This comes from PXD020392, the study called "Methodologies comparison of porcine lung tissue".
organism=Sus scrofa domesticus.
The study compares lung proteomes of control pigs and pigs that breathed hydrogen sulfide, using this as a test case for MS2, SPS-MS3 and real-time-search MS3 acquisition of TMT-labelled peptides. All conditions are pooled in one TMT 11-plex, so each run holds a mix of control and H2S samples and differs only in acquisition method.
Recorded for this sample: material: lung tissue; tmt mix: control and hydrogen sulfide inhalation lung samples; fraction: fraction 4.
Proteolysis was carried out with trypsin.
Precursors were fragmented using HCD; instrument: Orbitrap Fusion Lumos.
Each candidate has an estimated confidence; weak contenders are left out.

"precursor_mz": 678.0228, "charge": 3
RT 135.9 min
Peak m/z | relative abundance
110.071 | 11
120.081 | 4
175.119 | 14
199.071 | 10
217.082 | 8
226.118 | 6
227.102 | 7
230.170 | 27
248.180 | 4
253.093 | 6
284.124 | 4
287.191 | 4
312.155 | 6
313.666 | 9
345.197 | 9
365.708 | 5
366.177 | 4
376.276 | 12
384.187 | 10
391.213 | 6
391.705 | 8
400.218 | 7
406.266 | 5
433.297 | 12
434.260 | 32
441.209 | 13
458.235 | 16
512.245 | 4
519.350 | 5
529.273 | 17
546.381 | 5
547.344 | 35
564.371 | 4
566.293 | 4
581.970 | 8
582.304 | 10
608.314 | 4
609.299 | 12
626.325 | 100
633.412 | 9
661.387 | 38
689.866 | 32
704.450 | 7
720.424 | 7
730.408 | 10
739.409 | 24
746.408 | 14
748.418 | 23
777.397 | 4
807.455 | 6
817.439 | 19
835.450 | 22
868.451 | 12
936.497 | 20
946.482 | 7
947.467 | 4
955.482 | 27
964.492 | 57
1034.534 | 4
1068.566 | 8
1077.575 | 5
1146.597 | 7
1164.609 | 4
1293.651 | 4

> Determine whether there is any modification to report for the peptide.
Yes. Modification list: a TMT 6/10/11-plex tag on the N-terminus.

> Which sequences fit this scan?
- [+229.1629]-GFLNSSELSELPAGPER, 99%

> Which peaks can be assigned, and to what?
175.119 is y1; 458.235 is y4; 529.273 is y5; 626.325 is y6; 313.666 is y6 2+; 739.409 is y7; 868.451 is y8; 955.482 is y9; 1068.566 is y10; 287.191 is b1; 434.260 is b2; 547.344 is b3; 661.387 is b4; 748.418 is b5; 835.450 is b6; 964.492 is b7; 1077.575 is b8; 1164.609 is b9; 1293.651 is b10; 384.187 is y3-NH3; 441.209 is y4-NH3; 512.245 is y5-NH3; 608.314 is y6-H2O; 609.299 is y6-NH3; 730.408 is b5-H2O; 817.439 is b6-H2O; 946.482 is b7-H2O; 947.467 is b7-NH3; 1146.597 is b9-H2O; 406.266 is a2; 519.350 is a3; 720.424 is a5; 807.455 is a6; 936.497 is a7; 199.071 is internal-SE-H2O; 217.082 is internal-SE; 226.118 is internal-PAG; 227.102 is internal-PE; 284.124 is internal-GPE; 120.081 is Imm-F; 230.170 is tag ion

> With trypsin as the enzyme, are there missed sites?
Zero.

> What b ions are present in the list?
b1, b2, b3, b4, b5, b6, b7, b8, b9 and b10.

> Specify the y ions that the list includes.
y1, y4, y5, y6, y7, y8, y9 and y10.

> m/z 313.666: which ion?
The annotation at m/z 313.666 is y6 2+, which stands for the last 6 residues (PAGPER), charge 2+.